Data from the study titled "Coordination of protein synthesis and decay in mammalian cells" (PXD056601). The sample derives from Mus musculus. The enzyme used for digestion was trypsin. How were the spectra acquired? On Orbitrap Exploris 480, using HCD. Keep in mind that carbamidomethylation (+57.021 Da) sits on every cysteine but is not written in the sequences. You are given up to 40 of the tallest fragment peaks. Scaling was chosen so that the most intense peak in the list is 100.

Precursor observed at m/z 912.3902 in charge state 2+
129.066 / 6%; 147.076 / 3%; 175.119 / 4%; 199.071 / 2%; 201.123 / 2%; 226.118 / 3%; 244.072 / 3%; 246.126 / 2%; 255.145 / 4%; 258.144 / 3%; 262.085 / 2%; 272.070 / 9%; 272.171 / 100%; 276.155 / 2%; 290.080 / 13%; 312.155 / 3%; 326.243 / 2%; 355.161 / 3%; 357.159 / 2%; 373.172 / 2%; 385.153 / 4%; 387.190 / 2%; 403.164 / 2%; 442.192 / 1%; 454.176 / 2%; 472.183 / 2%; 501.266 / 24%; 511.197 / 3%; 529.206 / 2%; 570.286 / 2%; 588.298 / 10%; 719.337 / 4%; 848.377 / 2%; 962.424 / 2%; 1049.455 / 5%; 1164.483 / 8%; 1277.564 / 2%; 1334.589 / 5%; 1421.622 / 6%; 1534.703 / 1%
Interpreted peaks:
y2 +EK	276.155
y4 +PQ	501.266
y5 +S	588.298
y6 +M	719.337
y7 +E	848.377
y8 +N	962.424
y9 +S	1049.455
y10 +D	1164.483
y11 +L	1277.564
y12 +G	1334.589
y13 +S	1421.622
y14 +L	1534.703
b2 +EC	290.080
b3 +L	403.164
y2-H2O	258.144
y3-NH3	387.190
y5-H2O	570.286
b2-H2O	272.070
b3-H2O	385.153
b4-H2O	472.183
b5-H2O	529.206
a2	262.085
internal-LS	201.123
internal-PQ	226.118
internal-PQE	355.161
internal-SGLD	373.172
internal-SPQE	442.192
What it could be:
- ECLSGLDSNEMSPQEK: almost certain
Elemental formula: C72H118N20O31S2
Theoretical neutral mass: 1822.7713 Da
Error: -3.0 ppm
Cleavages seen: 12 of 15
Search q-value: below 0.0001
From protein: HEAT repeat-containing protein 3 (Heatr3, Q8BQM4)
Order taken from the database: E1-C2, P13-Q14, E15-K16